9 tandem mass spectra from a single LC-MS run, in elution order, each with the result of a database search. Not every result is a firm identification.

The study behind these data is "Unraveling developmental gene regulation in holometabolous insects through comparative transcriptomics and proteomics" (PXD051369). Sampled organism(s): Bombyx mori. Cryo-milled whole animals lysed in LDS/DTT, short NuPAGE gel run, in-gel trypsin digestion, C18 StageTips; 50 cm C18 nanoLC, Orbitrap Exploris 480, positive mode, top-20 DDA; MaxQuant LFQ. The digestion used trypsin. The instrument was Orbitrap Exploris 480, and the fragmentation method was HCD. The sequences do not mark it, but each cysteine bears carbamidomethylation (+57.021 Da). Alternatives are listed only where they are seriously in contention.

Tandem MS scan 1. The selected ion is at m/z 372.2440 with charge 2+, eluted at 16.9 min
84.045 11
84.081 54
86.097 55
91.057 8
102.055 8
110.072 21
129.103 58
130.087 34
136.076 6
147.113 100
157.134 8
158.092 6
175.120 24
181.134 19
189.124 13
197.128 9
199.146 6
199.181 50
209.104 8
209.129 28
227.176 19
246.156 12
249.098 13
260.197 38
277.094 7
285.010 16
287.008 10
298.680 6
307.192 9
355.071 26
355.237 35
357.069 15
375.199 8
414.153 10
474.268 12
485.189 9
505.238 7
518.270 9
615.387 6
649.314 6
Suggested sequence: KAVAVGAK
Confidence: 0.45
Explained peaks: imm(K-NH3) at 84.081, y_1-H2O at 129.103, y_1-NH3 at 130.087, y_1 at 147.113, y_7 at 615.387

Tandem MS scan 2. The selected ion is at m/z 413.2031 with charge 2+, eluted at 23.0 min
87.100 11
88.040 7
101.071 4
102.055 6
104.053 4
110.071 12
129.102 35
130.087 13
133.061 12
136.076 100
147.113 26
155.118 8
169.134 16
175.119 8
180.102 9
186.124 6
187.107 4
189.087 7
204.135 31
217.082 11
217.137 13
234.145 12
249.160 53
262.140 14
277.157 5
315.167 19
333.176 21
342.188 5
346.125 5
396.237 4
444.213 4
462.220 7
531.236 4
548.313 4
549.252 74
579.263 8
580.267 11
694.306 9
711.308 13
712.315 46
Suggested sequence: LYSEEGK
Confidence: 0.98
Formula: C36H56N8O14 | Precursor error: +0.1 ppm | Order not fixed by the main ion series: none
Explained peaks: imm(E) at 102.055, y_1-H2O at 129.102, y_1-NH3 at 130.087, imm(Y) at 136.076, y_1 at 147.113, y_2-H2O at 186.124, y_2-NH3 at 187.107, internal-SE-CO at 189.087, y_2 at 204.135, internal-SE at 217.082, a_2 at 249.160, b_2 at 277.157, y_3-H2O at 315.167, y_3 at 333.176, internal-SEE at 346.125, y_4-H2O at 444.213, y_4 at 462.220, y_5-H2O at 531.236, y_5 at 549.252, y_6-H2O at 694.306, y_6 at 712.315

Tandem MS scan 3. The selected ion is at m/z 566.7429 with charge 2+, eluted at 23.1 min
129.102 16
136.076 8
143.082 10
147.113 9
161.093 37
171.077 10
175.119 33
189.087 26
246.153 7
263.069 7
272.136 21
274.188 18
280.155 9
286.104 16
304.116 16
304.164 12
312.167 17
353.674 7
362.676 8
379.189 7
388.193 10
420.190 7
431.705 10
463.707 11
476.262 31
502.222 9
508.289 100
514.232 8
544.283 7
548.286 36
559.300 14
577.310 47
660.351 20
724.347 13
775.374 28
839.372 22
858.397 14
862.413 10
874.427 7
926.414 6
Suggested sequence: unknown

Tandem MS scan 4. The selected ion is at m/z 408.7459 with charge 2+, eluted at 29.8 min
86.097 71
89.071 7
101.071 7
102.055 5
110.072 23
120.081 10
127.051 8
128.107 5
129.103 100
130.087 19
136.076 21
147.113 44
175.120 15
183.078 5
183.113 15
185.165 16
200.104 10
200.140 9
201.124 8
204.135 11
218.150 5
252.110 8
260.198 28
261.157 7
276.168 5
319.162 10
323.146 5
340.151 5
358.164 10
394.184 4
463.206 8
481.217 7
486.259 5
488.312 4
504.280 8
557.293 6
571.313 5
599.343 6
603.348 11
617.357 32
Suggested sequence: AKELDIK
Confidence: 0.65
Explained peaks: imm(L/I) at 86.097, imm(E) at 102.055, y_1-H2O at 129.103, y_1-NH3 at 130.087, y_1 at 147.113, b_2-NH3 at 183.113, b_2 at 200.140, y_2 at 260.198, internal-ELD-H2O at 340.151, internal-ELD at 358.164, internal-KELD at 486.259, y_4 at 488.312, b_5 at 557.293, y_5-H2O at 599.343, y_5 at 617.357

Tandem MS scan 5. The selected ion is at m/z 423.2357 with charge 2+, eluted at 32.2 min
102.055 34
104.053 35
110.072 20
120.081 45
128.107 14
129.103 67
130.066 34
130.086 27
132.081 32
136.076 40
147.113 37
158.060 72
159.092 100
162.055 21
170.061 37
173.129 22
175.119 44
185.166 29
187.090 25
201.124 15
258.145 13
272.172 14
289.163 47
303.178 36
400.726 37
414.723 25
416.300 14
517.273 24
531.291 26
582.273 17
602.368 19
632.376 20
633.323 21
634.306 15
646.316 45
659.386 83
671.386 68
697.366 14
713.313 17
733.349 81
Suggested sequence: WGGELRK
Confidence: 0.75
Explained peaks: imm(E) at 102.055, y_1-H2O at 129.103, y_1-NH3 at 130.086, y_1 at 147.113, imm(W) at 159.092, parent-NH3++ at 414.723, y_3 at 416.300, y_5 at 602.368, y_6 at 659.386

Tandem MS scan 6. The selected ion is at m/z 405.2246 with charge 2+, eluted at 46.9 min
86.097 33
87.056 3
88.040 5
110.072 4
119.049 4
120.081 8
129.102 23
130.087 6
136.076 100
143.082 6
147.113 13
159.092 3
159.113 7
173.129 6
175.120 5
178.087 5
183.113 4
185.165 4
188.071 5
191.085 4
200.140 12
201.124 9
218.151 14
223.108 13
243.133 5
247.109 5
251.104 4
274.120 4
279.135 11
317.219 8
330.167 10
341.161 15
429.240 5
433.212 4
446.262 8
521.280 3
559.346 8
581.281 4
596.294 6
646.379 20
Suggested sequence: YSIEVAK
Confidence: 0.98
Formula: C37H60N8O12 | Precursor error: +1.9 ppm | Order not fixed by the main ion series: none
Explained peaks: imm(L/I) at 86.097, y_1-H2O at 129.102, y_1-NH3 at 130.087, imm(Y) at 136.076, y_1 at 147.113, y_2-H2O at 200.140, y_2-NH3 at 201.124, y_2 at 218.151, a_2 at 223.108, internal-IE at 243.133, b_2 at 251.104, y_3 at 317.219, internal-SIE at 330.167, y_4-NH3 at 429.240, y_4 at 446.262, y_5 at 559.346, y_6 at 646.379

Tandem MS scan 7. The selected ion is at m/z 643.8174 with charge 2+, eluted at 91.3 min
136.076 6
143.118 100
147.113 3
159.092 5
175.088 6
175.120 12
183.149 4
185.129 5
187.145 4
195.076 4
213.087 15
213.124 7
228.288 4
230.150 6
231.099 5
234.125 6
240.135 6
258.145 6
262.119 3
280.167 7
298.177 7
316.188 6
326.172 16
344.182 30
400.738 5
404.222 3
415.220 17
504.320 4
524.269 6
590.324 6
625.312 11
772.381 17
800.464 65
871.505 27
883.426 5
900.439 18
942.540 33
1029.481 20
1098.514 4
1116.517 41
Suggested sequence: ISGQEFFTETK
Confidence: 0.65
Explained peaks: y_1 at 147.113, a_3 at 230.150, b_3-H2O at 240.135, b_3 at 258.145, y_5 at 625.312, y_6 at 772.381, y_7-H2O at 883.426, y_8 at 1029.481

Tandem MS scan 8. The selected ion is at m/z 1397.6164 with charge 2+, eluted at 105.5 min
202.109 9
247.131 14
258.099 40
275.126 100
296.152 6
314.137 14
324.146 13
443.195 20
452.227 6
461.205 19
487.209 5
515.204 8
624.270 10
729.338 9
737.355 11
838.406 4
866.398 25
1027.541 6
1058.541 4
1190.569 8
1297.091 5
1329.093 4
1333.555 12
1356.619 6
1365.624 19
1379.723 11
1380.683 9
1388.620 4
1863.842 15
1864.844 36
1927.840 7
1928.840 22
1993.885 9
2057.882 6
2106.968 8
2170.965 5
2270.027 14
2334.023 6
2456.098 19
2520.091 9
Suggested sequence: unassigned

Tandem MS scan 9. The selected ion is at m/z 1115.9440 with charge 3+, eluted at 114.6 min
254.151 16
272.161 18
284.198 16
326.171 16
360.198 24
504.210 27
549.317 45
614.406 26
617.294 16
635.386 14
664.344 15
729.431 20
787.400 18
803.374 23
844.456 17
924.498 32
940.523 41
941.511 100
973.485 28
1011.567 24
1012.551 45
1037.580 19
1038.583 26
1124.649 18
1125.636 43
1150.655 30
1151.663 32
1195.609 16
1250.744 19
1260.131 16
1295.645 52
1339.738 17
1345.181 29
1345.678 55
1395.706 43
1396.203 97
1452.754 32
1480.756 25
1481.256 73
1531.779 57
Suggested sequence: GIPQYDIWPIDPLVVTSLDVIAPNDAGVVIR
Confidence: 0.90
Formula: C155H245N37O45 | Precursor error: +2.4 ppm | Order not fixed by the main ion series: G1-I7, P9-P12, L13-V20, P23-N24, A26-R31
Explained peaks: y_6 at 614.406, y_7 at 729.431, b_7 at 787.400, y_9 at 940.523, b_8 at 973.485, y_10 at 1011.567, y_11 at 1124.649, b_12 at 1395.706